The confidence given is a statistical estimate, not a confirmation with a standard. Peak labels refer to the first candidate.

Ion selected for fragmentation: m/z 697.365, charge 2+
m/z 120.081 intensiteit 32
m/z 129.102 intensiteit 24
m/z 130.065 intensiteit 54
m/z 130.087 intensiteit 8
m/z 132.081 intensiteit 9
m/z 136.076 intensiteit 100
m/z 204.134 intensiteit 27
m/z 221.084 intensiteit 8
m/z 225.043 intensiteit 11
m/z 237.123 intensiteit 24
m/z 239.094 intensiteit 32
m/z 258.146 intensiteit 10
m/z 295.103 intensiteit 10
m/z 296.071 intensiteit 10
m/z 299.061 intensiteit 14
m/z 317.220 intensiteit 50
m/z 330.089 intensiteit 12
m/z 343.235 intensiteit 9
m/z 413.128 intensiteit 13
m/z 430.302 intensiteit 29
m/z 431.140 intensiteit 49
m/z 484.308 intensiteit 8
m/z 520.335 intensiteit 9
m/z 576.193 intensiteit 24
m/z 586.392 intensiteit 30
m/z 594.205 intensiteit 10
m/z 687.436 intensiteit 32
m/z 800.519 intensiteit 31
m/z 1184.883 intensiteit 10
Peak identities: 136.076 -> imm(Y), 317.220 -> y3, 431.140 -> b3, 687.436 -> y7, 800.519 -> y8, 586.392 -> y6, 430.302 -> y4, 204.134 -> y2, 129.102 -> y1-H2O, 576.193 -> b4-H2O, 413.128 -> b3-H2O, 330.089 -> b2, 258.146 -> internal TGV, 594.205 -> b4, 130.087 -> y1-NH3
Proposed sequence: C[Pyro-carbamidomethyl]WTYLTGVILGK (0.75)
Observed mass: 1392.715 Da

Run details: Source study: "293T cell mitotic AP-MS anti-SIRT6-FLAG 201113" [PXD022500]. Origin (species): Homo sapiens. Sample details: strain: HEK293T; material: cells; treatment: paclitaxel (mitotic arrest); time: mitosis; medium: DMEM with 10% fetal bovine serum; extract: anti-FLAG immunoprecipitation, in-gel digest. Cleavage enzyme: trypsin. The mass spectrometer used was Q Exactive HF, with HCD as the fragmentation method.